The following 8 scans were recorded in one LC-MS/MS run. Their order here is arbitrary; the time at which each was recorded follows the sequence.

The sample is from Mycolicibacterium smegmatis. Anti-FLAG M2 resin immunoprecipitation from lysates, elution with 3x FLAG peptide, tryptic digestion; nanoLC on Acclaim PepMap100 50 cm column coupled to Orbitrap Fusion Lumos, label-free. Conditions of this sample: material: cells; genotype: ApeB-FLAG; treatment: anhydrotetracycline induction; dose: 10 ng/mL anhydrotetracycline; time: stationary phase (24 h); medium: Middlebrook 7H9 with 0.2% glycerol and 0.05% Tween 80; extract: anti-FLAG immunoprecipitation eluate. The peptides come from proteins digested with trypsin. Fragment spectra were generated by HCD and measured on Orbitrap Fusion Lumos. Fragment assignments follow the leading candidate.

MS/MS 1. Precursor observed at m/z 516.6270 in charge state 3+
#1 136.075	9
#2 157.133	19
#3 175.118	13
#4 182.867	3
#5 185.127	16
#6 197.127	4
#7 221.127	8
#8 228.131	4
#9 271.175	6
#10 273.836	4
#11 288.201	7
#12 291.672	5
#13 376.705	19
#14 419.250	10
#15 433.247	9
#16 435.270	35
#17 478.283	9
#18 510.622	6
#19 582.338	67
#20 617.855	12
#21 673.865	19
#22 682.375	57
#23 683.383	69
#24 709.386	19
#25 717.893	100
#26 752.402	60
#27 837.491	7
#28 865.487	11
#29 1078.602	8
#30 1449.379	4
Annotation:
157.13	a2+
175.12	y1+
185.13	b2+
228.13	int(NL)
271.18	y2-NH3+
288.20	y2+
291.67	y4++
376.71	b7++
433.25	b8++
435.27	y3+
510.62	parent-H2O+++
582.34	y4+
617.86	y10++
673.87	y11-NH3++
682.38	y11++
683.38	y5+
709.39	y12-NH3++
717.89	y12++
752.40	b7+
837.49	a8+
865.49	b8+
1078.60	y9+
Sequence: LAERPANLTFFLR
P(correct): 99%
Eluted at 46.8 min

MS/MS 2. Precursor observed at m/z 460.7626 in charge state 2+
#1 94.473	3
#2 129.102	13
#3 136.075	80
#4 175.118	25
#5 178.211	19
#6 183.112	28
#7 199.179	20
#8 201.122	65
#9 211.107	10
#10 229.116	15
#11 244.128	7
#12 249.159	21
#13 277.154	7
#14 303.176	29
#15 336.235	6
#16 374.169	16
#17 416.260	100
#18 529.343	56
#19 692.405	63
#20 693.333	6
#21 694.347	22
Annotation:
136.08	Y immonium
175.12	y1+
201.12	a2+
211.11	b2-H2O+
229.12	b2+
249.16	int(YL-CO)
277.15	int(YL)
303.18	y2+
374.17	b3-H2O+
416.26	y3+
529.34	y4+
692.41	y5+
Sequence: EVYLLQR
P(correct): 99%
Eluted at 33.0 min

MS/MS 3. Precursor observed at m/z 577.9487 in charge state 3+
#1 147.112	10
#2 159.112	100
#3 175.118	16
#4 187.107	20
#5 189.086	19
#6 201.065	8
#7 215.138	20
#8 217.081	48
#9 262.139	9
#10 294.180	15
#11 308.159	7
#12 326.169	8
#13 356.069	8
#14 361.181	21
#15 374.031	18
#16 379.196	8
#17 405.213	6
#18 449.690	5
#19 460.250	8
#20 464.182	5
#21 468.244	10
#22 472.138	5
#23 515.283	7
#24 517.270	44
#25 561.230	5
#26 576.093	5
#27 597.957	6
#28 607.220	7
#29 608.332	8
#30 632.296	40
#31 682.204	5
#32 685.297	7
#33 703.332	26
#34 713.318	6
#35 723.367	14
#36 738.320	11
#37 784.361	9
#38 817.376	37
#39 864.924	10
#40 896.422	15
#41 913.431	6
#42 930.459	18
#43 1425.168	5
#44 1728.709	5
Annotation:
175.12	y1+
215.14	a2+
326.17	b3-H2O+
361.18	y3+
460.25	y4+
468.24	b5-H2O+
517.27	y5+
632.30	y6+
685.30	b7-H2O+
703.33	y7+
784.36	b8-H2O+
817.38	y8+
913.43	y9-NH3+
930.46	y9+
Sequence: ELTAAC[Carbamidomethyl]GVLNADGVADR
P(correct): 99%
Eluted at 39.9 min

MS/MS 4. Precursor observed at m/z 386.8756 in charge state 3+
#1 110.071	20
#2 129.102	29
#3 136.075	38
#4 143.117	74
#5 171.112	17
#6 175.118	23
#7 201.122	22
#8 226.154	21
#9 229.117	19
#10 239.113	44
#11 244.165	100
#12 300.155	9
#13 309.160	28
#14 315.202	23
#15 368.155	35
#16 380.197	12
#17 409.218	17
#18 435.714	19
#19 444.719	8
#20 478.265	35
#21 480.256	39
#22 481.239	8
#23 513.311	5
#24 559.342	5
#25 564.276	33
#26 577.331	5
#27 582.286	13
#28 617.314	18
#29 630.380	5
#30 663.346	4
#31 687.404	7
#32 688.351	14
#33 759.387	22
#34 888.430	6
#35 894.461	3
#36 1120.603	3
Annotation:
110.07	H immonium
129.10	y1-H2O+
136.08	Y immonium
201.12	int(TV)
226.15	y2-H2O+
239.11	b2+
244.17	y2+
315.20	y3+
368.16	b3+
478.27	y4+
481.24	b4+
564.28	b5-H2O+
577.33	y5+
582.29	b5+
663.35	b6-H2O+
Sequence: THELTVYAPK
P(correct): 99%
Likely interfering peptide: AVVEAAHAFSR [z=3] - b2+ 171.11, y1+ 175.12, y3+ 409.22, y4+ 480.26, y5+ 617.31, y6+ 688.35, y7+ 759.39, y8+ 888.43
Eluted at 19.6 min

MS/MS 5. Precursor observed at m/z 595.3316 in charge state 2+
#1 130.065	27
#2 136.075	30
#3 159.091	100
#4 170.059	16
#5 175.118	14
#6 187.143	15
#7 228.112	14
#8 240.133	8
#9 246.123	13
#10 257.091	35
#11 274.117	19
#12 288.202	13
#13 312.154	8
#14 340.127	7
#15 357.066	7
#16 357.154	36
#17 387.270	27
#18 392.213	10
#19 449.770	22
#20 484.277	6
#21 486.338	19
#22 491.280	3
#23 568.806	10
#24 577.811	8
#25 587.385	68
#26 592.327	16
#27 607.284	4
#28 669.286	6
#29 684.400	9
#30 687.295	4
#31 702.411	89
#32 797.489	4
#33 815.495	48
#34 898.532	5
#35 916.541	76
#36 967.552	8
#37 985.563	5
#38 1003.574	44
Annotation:
159.09	W immonium
175.12	y1+
246.12	a2+
274.12	b2+
288.20	y2+
357.15	b3-H2O+
387.27	y3+
449.77	y8-H2O++
486.34	y4+
587.39	y5+
684.40	y6-H2O+
702.41	y6+
797.49	y7-H2O+
815.50	y7+
898.53	y8-H2O+
916.54	y8+
985.56	y9-H2O+
1003.57	y9+
Sequence: WSTLDTVVLR
P(correct): 99%
Eluted at 47.8 min

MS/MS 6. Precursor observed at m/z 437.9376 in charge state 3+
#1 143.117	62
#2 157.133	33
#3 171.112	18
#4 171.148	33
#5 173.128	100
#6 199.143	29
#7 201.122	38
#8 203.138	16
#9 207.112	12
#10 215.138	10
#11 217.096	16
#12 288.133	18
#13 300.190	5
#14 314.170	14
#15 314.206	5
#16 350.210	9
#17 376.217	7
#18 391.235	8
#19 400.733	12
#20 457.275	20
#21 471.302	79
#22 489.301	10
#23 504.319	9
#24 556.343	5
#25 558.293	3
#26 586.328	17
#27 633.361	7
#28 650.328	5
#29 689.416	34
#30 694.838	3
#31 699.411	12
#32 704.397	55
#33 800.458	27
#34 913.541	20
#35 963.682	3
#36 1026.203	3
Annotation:
171.15	int(VV-CO)
173.13	a2+
199.14	int(VV)
201.12	b2+
215.14	int(LT)
300.19	b3+
314.21	int(VLT)
350.21	y6++
400.73	y7++
457.28	y8++
471.30	y4+
556.34	y10++
586.33	y5+
699.41	y6+
800.46	y7+
913.54	y8+
Sequence: TVVVLTIDPAKR
P(correct): 99%
Eluted at 34.0 min

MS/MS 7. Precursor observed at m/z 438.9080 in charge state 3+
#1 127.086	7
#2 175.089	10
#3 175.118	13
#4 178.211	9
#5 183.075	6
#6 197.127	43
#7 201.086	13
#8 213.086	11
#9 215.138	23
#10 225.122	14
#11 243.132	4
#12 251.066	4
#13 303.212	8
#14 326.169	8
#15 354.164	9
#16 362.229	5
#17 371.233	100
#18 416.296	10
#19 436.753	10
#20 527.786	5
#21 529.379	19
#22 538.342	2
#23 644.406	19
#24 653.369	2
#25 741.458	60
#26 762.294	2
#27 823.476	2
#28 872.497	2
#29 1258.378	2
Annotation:
175.12	y1+
183.08	int(EA-H2O)
201.09	int(EA)
213.09	int(PD)
215.14	a2+
225.12	b2-H2O+
243.13	b2+
303.21	y2+
326.17	int(PDL)
354.16	b3-H2O+
362.23	y6-H2O++
371.23	y6++
416.30	y3+
436.75	y7++
527.79	y9-H2O++
529.38	y4+
644.41	y5+
741.46	y6+
872.50	y7+
Sequence: ELEAMPDLIKR
P(correct): 99%
Eluted at 37.2 min

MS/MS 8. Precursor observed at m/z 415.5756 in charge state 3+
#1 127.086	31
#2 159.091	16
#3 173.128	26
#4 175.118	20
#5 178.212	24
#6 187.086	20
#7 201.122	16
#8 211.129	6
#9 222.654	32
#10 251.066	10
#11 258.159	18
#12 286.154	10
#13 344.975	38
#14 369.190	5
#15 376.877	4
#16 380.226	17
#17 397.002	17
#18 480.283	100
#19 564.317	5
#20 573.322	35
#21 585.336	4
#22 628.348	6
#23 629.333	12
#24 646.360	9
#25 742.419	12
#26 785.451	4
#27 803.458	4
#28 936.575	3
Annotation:
159.09	W immonium
173.13	int(SL-CO)
175.12	y1+
201.12	int(SL)
222.65	y3++
258.16	a2+
286.15	b2+
380.23	y6++
480.28	y8++
564.32	y9-H2O++
573.32	y9++
628.35	y5-H2O+
629.33	y5-NH3+
646.36	y5+
742.42	y6-NH3+
Sequence: VWSLISDLRR
P(correct): 99%
Eluted at 44.2 min